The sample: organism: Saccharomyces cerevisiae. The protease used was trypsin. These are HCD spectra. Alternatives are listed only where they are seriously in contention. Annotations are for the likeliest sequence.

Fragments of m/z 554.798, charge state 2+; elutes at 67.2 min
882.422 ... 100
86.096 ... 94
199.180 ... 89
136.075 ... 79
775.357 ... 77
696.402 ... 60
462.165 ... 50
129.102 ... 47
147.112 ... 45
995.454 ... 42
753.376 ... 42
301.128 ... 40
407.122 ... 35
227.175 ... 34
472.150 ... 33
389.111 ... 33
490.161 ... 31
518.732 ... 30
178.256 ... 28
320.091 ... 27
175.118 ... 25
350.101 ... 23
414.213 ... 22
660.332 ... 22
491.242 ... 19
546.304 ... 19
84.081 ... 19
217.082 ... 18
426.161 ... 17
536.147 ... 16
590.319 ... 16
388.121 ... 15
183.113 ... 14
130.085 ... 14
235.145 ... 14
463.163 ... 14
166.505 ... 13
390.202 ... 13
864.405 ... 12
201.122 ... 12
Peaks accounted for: immonium K-NH3 at 84.081; immonium L/I at 86.096; y(1)-H2O at 129.102; y(1)-NH3 at 130.085; immonium Y at 136.075; y(1) at 147.112; internal VT-H2O at 183.113; a(2) at 199.180; internal VT at 201.122; b(2) at 227.175; y(3) at 390.202; y(4) at 491.242; y(5) at 590.319; y(6) at 753.376; y(7)-H2O at 864.405; y(7) at 882.422
Top candidate: LIEYVTNEK
How sure: 99%
Mods: none
Formula: C50H81N11O17
Monoisotopic mass: 1107.5812 Da
Matched intensity: 48%
Bond coverage: 6 of 8
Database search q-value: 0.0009
Measured neutral mass: 1107.581 Da